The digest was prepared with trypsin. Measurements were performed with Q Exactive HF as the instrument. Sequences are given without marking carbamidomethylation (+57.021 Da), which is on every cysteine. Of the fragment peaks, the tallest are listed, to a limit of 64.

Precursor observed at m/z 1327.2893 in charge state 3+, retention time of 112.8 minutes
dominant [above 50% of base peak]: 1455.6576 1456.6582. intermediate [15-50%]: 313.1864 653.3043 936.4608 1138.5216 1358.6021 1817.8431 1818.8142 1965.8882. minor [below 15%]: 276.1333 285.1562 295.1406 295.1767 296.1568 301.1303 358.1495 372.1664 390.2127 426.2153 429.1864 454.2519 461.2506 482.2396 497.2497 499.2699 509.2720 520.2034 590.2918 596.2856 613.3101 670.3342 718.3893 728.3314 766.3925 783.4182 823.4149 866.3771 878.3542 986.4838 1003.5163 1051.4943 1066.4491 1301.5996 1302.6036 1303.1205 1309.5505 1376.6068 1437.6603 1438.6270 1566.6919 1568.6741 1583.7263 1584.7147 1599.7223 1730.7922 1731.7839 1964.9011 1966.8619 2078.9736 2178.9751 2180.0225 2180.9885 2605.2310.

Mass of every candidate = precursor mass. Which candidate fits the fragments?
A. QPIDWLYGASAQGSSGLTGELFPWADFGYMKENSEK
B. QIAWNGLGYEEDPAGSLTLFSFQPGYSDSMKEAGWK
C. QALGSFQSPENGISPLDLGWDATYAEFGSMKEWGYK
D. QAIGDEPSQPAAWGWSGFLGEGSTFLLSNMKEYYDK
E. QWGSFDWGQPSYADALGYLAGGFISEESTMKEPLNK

Option B. b and y ions matched to peaks: 0 for A, 24 for B, 1 for C, 1 for D and 1 for E.

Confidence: almost certain
Fragment matches:
m/z 390.2127: y3
m/z 461.2506: y4
m/z 590.2918: y5
m/z 718.3893: y6
m/z 936.4608: y8
m/z 1051.4943: y9
m/z 1138.5216: y10
m/z 1301.5996: y11
m/z 1358.6021: y12
m/z 1455.6576: y13
m/z 728.3314: y13²⁺
m/z 1583.7263: y14
m/z 1730.7922: y15
m/z 1817.8431: y16
m/z 1964.9011: y17
m/z 2178.9751: y19
m/z 1302.6036: y24²⁺
m/z 313.1864: b3
m/z 499.2699: b4
m/z 613.3101: b5
m/z 670.3342: b6
m/z 783.4182: b7
m/z 1003.5163: b9
m/z 1376.6068: b12
m/z 1437.6603: y13-H2O
m/z 1438.6270: y13-NH3
m/z 1566.6919: y14-NH3
m/z 295.1767: b3-H2O
m/z 296.1568: b3-NH3
m/z 482.2396: b4-NH3
m/z 596.2856: b5-NH3
m/z 653.3043: b6-NH3
m/z 766.3925: b7-NH3
m/z 823.4149: b8-NH3
m/z 986.4838: b9-NH3
m/z 1456.6582: b13-NH3
m/z 1584.7147: b15-NH3
m/z 2605.2310: b24-NH3
m/z 276.1333: FQ internal
m/z 285.1562: NGL internal
m/z 301.1303: WN internal
m/z 358.1495: WNG internal
m/z 372.1664: AWN internal
m/z 429.1864: AWNG internal
m/z 520.2034: PGYSD internal
m/z 1731.7839: y15+i
m/z 1965.8882: y17+i